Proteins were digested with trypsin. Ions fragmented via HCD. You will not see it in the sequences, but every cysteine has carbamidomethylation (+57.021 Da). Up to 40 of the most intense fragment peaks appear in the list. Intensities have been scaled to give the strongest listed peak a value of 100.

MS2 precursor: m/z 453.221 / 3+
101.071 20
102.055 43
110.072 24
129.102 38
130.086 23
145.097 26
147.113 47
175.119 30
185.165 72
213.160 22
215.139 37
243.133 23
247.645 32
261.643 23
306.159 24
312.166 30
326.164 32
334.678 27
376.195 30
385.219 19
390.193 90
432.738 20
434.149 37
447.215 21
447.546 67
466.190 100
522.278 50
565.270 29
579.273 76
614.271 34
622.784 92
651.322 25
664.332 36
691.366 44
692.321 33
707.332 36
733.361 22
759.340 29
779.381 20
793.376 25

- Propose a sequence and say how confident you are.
  LDRHEQICMR (prob. 0.99)

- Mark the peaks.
  101.071 -> imm. Q; 102.055 -> imm. E; 110.072 -> imm. H; 175.119 -> y1; 261.643 -> b4 2+; 306.159 -> y2; 326.164 -> b5 2+; 385.219 -> b3; 390.193 -> b6 2+; 447.215 -> p-H2O 3+; 447.546 -> p-NH3 3+; 466.190 -> y3; 522.278 -> b4; 565.270 -> y8 2+; 579.273 -> y4; 614.271 -> y9-NH3 2+; 622.784 -> y9 2+; 651.322 -> b5; 707.332 -> y5; 779.381 -> b6